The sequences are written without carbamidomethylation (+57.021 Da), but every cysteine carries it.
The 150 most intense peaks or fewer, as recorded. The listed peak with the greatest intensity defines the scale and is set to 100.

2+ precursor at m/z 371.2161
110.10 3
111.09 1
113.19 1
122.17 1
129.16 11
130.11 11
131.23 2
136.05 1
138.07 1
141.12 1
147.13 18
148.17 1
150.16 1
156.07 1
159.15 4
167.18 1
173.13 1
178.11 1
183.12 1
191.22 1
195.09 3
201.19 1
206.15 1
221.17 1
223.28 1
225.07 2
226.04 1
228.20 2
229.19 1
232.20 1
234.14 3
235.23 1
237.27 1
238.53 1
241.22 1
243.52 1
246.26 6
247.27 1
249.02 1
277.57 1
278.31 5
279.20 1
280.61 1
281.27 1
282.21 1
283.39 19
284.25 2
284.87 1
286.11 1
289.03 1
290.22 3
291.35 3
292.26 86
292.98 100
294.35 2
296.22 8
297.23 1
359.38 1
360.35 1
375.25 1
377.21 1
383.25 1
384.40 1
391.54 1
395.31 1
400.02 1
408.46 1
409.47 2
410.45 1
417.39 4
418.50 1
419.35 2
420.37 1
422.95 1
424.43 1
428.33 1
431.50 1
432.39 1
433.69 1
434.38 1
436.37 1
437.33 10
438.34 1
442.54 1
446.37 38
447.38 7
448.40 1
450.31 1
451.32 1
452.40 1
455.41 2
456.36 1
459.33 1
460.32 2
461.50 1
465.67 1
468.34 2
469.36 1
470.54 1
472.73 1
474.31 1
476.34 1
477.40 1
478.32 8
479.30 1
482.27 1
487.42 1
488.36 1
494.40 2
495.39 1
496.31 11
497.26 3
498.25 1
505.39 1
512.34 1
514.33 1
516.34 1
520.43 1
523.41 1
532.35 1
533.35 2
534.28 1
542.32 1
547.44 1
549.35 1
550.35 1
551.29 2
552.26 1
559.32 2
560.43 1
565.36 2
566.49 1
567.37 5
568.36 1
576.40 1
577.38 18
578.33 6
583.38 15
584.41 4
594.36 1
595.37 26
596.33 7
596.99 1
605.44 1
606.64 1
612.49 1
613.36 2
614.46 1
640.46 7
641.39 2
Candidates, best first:
- TGHSLVK [very high, 99%]
Mods: none
Formula: C32H56N10O10
Monoisotopic mass: 740.4181 Da
Share of listed intensity explained: 60%
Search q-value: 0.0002
Measured neutral mass: 740.418 Da
Assignments:
mz,ion
110.10,imm H
129.16,y1-H2O
130.11,y1-NH3
147.13,y1
159.15,b2
246.26,y2
278.31,b3-H2O
283.39,y5-H2O²⁺
292.26,y5²⁺
296.22,b3
446.37,y4
447.38,y4 M+1
478.32,b5-H2O
479.30,b5-H2O M+1
496.31,b5
497.26,b5 M+1
567.37,a6
577.38,b6-H2O
578.33,b6-H2O M+1
583.38,y5
584.41,y5 M+1
595.37,b6
596.33,b6 M+1
640.46,y6
641.39,y6 M+1

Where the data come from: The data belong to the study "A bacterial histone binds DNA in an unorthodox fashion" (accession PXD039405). Digestion: trypsin. The peptide ions were fragmented by CID. Low-resolution MS/MS; allow 0.5 m/z on fragment masses.